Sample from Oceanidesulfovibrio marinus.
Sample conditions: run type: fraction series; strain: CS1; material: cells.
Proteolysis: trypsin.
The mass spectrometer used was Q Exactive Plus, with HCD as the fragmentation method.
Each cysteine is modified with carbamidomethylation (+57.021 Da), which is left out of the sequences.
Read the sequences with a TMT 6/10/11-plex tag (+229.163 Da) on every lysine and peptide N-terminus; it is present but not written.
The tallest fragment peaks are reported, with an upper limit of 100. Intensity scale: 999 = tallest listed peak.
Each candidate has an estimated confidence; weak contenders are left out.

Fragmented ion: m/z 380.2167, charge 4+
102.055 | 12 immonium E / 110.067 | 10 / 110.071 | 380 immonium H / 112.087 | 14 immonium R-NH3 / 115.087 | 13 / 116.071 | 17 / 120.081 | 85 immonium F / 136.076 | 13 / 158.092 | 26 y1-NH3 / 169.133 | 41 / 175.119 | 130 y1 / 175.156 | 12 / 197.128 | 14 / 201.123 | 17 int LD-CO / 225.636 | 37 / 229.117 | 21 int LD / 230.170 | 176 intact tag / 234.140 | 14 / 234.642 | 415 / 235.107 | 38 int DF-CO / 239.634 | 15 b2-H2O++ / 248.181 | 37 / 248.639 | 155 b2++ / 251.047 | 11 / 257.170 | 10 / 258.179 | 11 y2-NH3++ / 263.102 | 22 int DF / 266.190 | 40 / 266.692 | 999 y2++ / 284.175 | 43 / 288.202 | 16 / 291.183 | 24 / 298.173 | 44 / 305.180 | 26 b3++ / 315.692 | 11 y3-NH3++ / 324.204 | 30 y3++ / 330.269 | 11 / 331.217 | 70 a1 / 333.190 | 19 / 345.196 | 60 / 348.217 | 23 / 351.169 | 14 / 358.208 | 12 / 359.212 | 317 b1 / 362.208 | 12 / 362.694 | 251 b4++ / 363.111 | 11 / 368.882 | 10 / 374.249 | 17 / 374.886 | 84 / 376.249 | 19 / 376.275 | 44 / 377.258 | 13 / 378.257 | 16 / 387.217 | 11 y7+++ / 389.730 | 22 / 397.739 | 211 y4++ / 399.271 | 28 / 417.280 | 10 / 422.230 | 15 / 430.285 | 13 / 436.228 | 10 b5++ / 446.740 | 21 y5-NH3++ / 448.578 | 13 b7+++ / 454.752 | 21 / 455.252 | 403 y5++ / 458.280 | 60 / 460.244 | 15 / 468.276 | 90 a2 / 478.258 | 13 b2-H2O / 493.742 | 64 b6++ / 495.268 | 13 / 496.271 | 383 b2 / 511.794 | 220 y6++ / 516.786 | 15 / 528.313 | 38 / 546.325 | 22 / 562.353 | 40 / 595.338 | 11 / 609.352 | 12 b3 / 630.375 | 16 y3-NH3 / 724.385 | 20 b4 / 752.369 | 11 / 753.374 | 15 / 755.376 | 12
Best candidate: EHLDFDKR [99%]
Chemical formula: C62[13C]8H110N16[15N]2O19; Precursor mass error: -1.8 ppm; Bond coverage: 7 of 7; Observed mass: 1516.838 Da; Order not shown by the fragments: none